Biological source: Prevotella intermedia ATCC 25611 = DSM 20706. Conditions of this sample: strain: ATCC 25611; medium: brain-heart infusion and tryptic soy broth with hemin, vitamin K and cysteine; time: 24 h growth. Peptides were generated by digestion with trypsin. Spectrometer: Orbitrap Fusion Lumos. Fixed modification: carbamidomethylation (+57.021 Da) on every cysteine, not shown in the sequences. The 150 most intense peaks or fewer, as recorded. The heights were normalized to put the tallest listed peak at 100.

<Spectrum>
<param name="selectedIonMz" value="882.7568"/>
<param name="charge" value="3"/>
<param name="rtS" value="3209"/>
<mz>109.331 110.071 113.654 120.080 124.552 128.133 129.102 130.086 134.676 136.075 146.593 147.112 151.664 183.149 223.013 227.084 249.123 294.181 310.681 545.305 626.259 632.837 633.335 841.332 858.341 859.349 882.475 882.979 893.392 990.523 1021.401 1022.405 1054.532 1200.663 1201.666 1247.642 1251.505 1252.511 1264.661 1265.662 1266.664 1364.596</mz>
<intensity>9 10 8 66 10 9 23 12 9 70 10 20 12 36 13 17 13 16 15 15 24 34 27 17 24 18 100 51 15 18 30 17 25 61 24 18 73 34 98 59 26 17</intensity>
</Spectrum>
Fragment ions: y1 at 147.112, y2 at 294.181, y9 at 1054.532, y11 at 1264.661, y11^2 at 632.837, b8 at 858.341, b9 at 1021.401, y1-H2O at 129.102, y1-NH3 at 130.086, y9-CH4SO at 990.523, y11-CH4SO at 1200.663, y11-NH3 at 1247.642, b11-H2O at 1251.505, b11-H2O^2 at 626.259, b12-H2O at 1364.596, internal-FT at 249.123, imm. H at 110.071, imm. F at 120.080, imm. Y at 136.075, y11^2 isotope at 633.335, b8 isotope at 859.349, b9 isotope at 1022.405, y11-CH4SO isotope at 1201.666, b11-H2O isotope at 1252.511, y11 isotope at 1265.662, y11 2nd isotope at 1266.664
Sequence: DLHSGSTCYFTIPLSEM(ox)GINIFK
Confidence in the match: 90%
PTMs: oxidation on M17
Formula: C118H180N28O37S2
Theoretical neutral mass: 2645.2506 Da
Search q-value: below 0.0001